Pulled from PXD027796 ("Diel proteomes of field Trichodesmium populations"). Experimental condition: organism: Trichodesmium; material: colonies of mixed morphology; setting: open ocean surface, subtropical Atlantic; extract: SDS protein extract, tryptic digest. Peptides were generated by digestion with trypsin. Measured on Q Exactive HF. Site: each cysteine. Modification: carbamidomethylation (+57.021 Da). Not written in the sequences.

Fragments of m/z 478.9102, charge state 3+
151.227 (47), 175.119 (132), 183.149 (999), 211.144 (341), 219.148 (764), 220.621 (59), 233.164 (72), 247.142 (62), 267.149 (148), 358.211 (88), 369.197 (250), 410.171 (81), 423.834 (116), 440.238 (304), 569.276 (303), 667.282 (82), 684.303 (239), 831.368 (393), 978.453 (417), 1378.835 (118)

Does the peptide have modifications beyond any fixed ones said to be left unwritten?
No, none to report.

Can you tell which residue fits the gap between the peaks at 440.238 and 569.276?
The step is 129.038; glutamate (E) has residue mass 129.043 and matches it.

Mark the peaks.
- y1 +R, 175.12
- y3 +GH, 369.20
- y4 +A, 440.24
- y4++, 220.62
- y5 +E, 569.28
- y6 +D, 684.30
- y7 +F, 831.37
- y8 +F, 978.45
- b2 +FV, 247.14
- y6-NH3, 667.28
- a2, 219.15
- int PI-CO, 183.15
- int PI, 211.14
- int PIF, 358.21
- int FFD, 410.17

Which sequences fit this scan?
{"FVPIFFDEAGHR": "99%"}

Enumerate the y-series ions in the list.
y1, y3, y4, y5, y6, y7 and y8.

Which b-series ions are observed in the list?
b2.